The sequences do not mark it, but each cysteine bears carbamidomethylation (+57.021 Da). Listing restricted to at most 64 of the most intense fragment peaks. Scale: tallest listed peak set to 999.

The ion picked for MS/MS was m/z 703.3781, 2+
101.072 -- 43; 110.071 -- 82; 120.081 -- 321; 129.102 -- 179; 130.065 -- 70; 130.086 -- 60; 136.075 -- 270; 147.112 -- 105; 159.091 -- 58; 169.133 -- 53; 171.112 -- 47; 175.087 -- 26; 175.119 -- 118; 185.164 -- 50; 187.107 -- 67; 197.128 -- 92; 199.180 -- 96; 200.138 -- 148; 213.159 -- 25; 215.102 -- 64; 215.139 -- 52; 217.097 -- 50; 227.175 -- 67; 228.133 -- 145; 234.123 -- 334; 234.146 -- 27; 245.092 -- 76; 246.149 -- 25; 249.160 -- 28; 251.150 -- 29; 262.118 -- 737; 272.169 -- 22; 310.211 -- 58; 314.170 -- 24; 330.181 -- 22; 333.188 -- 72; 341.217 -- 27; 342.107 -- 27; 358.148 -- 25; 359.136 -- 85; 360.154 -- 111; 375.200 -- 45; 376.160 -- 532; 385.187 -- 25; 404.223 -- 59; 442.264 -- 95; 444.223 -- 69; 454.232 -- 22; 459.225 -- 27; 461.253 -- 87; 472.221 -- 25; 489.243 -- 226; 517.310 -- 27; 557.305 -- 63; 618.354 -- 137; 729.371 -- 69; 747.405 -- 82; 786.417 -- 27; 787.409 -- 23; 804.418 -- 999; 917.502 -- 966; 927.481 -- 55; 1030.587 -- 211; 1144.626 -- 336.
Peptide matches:
- NFNIIGETLASAR - 0.99
Modifications: none
Explained intensity: 73%
Bonds covered: 9 of 12
Protein's organism: Nasonia vitripennis
Observed mass: 1404.742 Da
Peak assignments:
- 804.418: y8
- 917.502: y9
- 262.118: b2
- 376.160: b3
- 1144.626: y11
- 234.123: a2
- 120.081: imm(F)
- 489.243: b4
- 1030.587: y10
- 200.138: internal-NI-CO
- 228.133: internal-NI
- 618.354: y6
- 175.119: y1
- 199.180: internal-II-CO
- 197.128: internal-TL-H2O
- 359.136: b3-NH3
- 245.092: b2-NH3
- 333.188: y3
- 227.175: internal-II
- 404.223: y4
- 215.139: internal-TL
- 171.112: internal-IG
- 375.200: internal-FNI
- 517.310: y5
- 341.217: internal-NII
- 358.148: b3-H2O
- 472.221: b4-NH3

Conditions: The biological material was derived from Nasonia vitripennis. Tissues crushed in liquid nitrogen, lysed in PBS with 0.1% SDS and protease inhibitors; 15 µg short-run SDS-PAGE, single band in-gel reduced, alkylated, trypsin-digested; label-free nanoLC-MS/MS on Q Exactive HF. The peptides come from proteins digested with trypsin. Acquisition instrument: Q Exactive HF.